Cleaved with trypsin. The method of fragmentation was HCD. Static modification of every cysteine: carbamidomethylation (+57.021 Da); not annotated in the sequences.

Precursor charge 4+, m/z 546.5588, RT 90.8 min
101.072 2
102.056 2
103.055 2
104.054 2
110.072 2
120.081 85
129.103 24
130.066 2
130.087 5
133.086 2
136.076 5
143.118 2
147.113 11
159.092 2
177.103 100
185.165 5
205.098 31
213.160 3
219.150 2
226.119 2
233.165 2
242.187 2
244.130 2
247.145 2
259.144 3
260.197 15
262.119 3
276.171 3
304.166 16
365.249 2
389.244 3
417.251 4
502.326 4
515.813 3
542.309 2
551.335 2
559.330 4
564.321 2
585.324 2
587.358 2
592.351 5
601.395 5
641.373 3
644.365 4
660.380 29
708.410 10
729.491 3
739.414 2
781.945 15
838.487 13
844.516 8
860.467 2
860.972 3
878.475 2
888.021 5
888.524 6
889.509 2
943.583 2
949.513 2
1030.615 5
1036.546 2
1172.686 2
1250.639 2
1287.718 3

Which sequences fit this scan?
1. GFGFVLFKDAASVDKVLELK, almost certain

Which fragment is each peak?
177.103 [a2], 120.081 [imm(F)], 205.098 [b2], 660.380 [y18^3], 129.103 [y1-H2O], 304.166 [int GFV], 781.945 [y14^2], 260.197 [y2], 838.487 [y15^2], 147.113 [y1], 708.410 [y13^2], 844.516 [y7], 888.524 [y16^2+i], 592.351 [y16^3], 888.021 [y16^2], 601.395 [y5], 130.087 [y1-NH3], 1030.615 [y9], 185.165 [int VL-CO], 644.365 [y12^2], 559.330 [y15^3], 502.326 [y4], 417.251 [int GFVL], 213.160 [int VL], 641.373 [y17^3], 276.171 [int FK], 515.813 [y9^2], 729.491 [y6], 1287.718 [y12], 389.244 [y3], 262.119 [b3], 219.150 [int FV-CO], 244.130 [int KD], 102.056 [imm(E)], 943.583 [y8], 242.187 [y2-H2O], 551.335 [y10^2], 247.145 [int FV], 1172.686 [y11], 365.249 [y6^2]

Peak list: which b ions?
b2 and b3.

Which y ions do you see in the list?
y1, y2, y3, y4, y5, y6, y7, y8, y9, y10, y11, y12, y13, y14, y15, y16, y17 and y18.